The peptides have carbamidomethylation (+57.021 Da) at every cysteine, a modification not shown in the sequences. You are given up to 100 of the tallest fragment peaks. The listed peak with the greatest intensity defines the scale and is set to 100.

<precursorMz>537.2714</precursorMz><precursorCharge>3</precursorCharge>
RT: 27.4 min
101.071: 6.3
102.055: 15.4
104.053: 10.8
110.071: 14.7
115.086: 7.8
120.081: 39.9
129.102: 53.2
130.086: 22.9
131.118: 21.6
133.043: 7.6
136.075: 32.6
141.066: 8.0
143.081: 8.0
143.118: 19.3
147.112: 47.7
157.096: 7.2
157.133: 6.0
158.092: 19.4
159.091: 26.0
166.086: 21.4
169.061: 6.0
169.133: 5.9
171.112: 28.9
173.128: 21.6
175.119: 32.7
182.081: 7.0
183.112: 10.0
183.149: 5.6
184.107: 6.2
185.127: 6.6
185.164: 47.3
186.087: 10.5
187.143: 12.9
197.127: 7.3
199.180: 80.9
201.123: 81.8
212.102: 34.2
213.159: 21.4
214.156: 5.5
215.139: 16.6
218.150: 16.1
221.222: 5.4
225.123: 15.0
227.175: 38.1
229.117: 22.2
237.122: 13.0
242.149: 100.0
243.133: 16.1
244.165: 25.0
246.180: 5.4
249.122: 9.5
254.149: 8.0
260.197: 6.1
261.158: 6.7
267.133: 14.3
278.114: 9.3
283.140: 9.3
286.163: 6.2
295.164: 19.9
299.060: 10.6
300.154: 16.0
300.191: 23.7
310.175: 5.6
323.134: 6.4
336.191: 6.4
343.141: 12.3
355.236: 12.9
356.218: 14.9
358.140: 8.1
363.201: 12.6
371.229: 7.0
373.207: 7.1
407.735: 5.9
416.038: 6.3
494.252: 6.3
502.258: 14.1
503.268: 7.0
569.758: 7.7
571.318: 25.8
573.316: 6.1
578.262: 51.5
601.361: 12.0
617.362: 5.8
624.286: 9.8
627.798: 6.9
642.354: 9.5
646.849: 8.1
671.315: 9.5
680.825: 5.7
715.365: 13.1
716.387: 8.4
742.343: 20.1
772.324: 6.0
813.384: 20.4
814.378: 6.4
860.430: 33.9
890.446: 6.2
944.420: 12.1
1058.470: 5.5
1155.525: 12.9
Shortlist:
* LLEVPNMAANSHDAK (0.99)
PTMs: none
Formula: C68H112N20O23S
Monoisotopic mass: 1608.7930 Da
Error: -0.4 ppm
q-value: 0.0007
Order taken from the database: N10-D13
Marked peaks: y(1) +K at 147.11; y(2) +A at 218.15; y(6) at 671.32; y(7) +A at 742.34; y(8) +A at 813.38; y(9) +M at 944.42; y(10) +N at 1058.47; y(11) +P at 1155.53; y(11)^2 at 578.26; y(12)^2 +V at 627.80; b(2) +LL at 227.18; b(3) +E at 356.22; y(1)-H2O at 129.10; y(1)-NH3 at 130.09; y(2)-NH3 at 201.12; y(11)-NH3^2 at 569.76; a(2) at 199.18; internal-PNM at 343.14; imm. E at 102.06; imm. M at 104.05; imm. H at 110.07

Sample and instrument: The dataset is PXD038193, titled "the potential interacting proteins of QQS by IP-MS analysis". Species of origin: Arabidopsis thaliana. Sample conditions: material: anthers; time: flower stage 12-15; genotype: QQS overexpression (35S:QQS-Flag); extract: anti-FLAG immunoprecipitation. The protein sample was treated with trypsin for digestion. Note that the data were acquired on LTQ with HCD fragmentation.